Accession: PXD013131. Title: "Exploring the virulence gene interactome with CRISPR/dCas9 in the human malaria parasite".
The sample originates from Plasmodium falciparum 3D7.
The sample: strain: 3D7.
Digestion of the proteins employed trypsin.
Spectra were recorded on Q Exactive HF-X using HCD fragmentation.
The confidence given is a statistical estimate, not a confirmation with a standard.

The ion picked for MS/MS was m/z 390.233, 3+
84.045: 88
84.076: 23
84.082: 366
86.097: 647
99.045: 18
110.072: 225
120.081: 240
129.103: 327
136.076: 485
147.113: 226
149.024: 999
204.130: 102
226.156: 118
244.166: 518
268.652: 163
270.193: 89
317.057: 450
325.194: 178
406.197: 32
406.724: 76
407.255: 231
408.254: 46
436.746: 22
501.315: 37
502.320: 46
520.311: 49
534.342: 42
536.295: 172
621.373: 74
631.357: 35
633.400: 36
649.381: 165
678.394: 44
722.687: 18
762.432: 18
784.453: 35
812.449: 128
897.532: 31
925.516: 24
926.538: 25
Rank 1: Q[Deamidated]RIHLIYPK (confidence 65%) / another sequence or form (confidence 35%)
Neutral mass: 1167.677 Da
Peak labels: immonium K-NH3 (84.082) | immonium L/I (86.097) | immonium H (110.072) | y1-H2O (129.103) | immonium Y (136.076) | y1 (147.113) | y2-H2O (226.156) | y2 (244.166) | b4++ (268.652) | int(RI) (270.193) | b5++ (325.194) | int(RIH) (407.255) | y4 (520.311) | b4 (536.295) | y5 (633.400) | b5 (649.381)